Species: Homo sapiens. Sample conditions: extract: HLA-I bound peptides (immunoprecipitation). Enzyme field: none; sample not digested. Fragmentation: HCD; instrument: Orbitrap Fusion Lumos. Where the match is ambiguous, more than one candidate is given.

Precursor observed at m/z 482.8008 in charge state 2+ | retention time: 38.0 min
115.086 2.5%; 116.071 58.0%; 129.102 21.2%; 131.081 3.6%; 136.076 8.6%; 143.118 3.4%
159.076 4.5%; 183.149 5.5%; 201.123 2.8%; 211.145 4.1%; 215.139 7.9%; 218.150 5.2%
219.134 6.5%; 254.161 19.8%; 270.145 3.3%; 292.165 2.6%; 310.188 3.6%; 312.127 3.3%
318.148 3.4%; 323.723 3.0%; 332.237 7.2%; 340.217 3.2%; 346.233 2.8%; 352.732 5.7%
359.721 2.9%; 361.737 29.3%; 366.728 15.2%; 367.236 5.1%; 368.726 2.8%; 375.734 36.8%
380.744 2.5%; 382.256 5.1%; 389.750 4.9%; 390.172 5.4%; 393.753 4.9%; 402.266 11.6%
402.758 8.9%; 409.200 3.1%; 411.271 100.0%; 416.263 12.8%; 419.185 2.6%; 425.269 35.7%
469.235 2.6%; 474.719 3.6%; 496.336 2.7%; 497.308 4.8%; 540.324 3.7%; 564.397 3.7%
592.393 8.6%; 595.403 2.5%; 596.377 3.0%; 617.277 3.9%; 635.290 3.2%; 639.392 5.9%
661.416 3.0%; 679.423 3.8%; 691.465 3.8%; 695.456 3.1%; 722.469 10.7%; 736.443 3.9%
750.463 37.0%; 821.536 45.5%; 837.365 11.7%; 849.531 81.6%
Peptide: RPKPLSAVP [confident]
Mods: none
Chemical formula: C44H77N13O11
Calculated monoisotopic mass: 963.5866 Da
Matched intensity: 56%
Organism: Homo sapiens
Order not fixed by the main ion series: R1-P2, P4-L5
Ions assigned:
116.071	y1
131.081	internal-SA-CO
159.076	internal-SA
183.149	internal-PL-CO
201.123	internal-LS
211.145	internal-PL
215.139	y2
254.161	b2
340.217	b6 2+
366.728	b7-H2O 2+
375.734	b7 2+
382.256	b3
416.263	b8-H2O 2+
425.269	b8 2+
564.397	a5
592.393	b5
661.416	b6-H2O
679.423	b6
722.469	a7
750.463	b7
821.536	a8
849.531	b8